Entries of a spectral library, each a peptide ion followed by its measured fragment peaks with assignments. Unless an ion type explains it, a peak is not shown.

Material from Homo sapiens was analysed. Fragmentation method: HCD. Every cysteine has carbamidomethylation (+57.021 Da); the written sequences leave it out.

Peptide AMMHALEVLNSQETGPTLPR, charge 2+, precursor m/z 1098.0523
1. (110.072 588) (imm(H))
2. (175.119 163) (y1)
3. (209.104 516) (int HA)
4. (241.112 136) (int MH-CO)
5. (269.106 186) (int MH)
6. (272.172 495) (y2)
7. (340.145 141) (int MHA)
8. (443.192 355) (a4)
9. (471.187 562) (b4)
10. (514.225 331) (a5)
11. (542.224 1000) (b5)
12. (583.354 310) (y5)
13. (627.314 149) (a6)
14. (640.378 196) (y6)
15. (655.305 640) (b6)
16. (741.429 393) (y7)
17. (784.343 695) (b7)
18. (870.474 125) (y8)
19. (883.422 461) (b8)
20. (998.525 187) (y9)
21. (1085.561 343) (y10)
22. (1199.607 797) (y11)
23. (1312.684 862) (y12)
24. (1411.764 570) (y13)
25. (1540.803 478) (y14)
26. (1653.901 352) (y15)
27. (1724.921 177) (y16)
Conf.: secure, 99%